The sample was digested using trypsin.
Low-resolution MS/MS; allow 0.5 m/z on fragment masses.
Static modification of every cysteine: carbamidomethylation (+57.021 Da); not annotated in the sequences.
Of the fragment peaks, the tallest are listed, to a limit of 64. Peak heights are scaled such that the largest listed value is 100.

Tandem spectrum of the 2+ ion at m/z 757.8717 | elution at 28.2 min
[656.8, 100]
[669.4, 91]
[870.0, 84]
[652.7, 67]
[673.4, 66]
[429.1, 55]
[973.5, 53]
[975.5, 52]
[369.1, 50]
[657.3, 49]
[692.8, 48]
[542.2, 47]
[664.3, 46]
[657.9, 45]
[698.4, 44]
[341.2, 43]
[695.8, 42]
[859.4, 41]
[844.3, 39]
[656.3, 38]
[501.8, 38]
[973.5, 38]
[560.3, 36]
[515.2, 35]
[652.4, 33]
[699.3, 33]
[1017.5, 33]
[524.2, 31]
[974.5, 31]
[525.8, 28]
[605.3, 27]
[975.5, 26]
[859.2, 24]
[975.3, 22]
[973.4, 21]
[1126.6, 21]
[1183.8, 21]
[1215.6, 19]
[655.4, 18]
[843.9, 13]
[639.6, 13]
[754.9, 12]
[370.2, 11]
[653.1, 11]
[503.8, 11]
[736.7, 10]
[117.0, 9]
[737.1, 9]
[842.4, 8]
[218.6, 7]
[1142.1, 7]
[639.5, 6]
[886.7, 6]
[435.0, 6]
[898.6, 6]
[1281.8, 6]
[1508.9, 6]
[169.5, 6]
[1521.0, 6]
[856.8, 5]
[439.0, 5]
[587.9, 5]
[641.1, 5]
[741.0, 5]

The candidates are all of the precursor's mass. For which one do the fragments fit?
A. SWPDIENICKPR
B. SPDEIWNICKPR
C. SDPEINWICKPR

C: SDPEINWICKPR.

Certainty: near certain, 99%
Interpreted peaks: 429.1 is b4 | 524.2 is b5-H2O | 542.2 is b5 | 560.3 is y4 | 655.4 is y5-H2O | 656.3 is b6 | 656.8 is y10++ | 673.4 is y5 | 842.4 is b7 or y6-NH3 | 859.4 is y6 | 973.5 is y7 | 1215.6 is y9